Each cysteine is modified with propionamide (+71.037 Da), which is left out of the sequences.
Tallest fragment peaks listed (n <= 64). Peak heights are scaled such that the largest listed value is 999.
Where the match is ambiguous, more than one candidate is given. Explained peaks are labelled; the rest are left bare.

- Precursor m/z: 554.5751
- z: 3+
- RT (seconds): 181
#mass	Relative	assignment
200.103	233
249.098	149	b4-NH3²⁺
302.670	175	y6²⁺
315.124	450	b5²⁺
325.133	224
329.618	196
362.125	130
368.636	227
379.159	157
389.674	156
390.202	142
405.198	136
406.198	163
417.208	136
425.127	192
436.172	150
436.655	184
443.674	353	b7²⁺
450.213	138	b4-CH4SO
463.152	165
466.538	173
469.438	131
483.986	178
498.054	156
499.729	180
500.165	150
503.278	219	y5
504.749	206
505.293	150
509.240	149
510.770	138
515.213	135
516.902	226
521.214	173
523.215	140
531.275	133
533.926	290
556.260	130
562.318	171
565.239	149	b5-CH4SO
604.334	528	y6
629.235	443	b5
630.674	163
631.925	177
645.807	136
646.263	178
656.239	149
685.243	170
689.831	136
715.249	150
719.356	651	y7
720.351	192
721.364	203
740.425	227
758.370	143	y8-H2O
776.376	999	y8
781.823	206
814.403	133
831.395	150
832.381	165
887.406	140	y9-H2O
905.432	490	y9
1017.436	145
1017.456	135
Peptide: TM(ox)HQDQEGDTDAGLK
Confidence: 0.85
Runners-up: anything else, 0.15
Modified residues: oxidation on M2
Precursor mass error: +2.2 ppm
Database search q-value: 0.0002
Protein match: Microtubule-associated protein tau (MAPT, P10636)
Termini: one end was not made by the enzyme

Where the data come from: Species of origin: Homo sapiens. Experimental condition: material: cerebral cortex; clinical group: chronic traumatic encephalopathy; extract: sarkosyl-insoluble fraction. Proteolysis was carried out with trypsin. Acquisition was done on timsTOF Pro.